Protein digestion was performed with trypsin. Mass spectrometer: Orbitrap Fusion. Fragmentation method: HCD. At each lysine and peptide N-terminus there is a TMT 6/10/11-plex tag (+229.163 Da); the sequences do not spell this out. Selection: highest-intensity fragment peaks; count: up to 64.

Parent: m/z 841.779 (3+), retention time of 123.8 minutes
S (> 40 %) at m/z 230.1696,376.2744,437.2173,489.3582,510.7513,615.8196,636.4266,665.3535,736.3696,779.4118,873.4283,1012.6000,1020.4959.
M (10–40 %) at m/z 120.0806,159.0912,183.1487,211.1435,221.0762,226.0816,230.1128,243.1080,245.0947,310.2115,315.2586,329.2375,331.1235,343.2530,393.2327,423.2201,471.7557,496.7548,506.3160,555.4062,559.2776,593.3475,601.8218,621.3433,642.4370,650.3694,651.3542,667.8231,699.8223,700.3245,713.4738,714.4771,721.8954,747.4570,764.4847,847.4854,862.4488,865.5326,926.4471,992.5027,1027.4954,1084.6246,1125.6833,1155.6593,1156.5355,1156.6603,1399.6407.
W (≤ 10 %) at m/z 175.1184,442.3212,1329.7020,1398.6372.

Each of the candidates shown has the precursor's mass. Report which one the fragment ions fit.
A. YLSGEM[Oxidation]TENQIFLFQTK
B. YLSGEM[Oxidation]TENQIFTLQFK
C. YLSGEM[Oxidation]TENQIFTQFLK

Answer: C
b and y ion matches: 13 for A, 14 for B and 16 for C.

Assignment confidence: very strong
Labelled peaks: [(376.2744, "y1"), (489.3582, "y2"), (636.4266, "y3"), (764.4847, "y4"), (865.5326, "y5"), (1012.6000, "y6"), (1125.6833, "y7"), (393.2327, "b1"), (506.3160, "b2"), (593.3475, "b3"), (650.3694, "b4"), (779.4118, "b5"), (926.4471, "b6"), (1027.4954, "b7"), (1156.5355, "b8"), (1398.6372, "b10"), (747.4570, "y4-NH3"), (862.4488, "b6-CH4SO"), (120.0806, "Imm-F"), (230.1696, "cleaved tag"), (1399.6407, "b10 iso1")]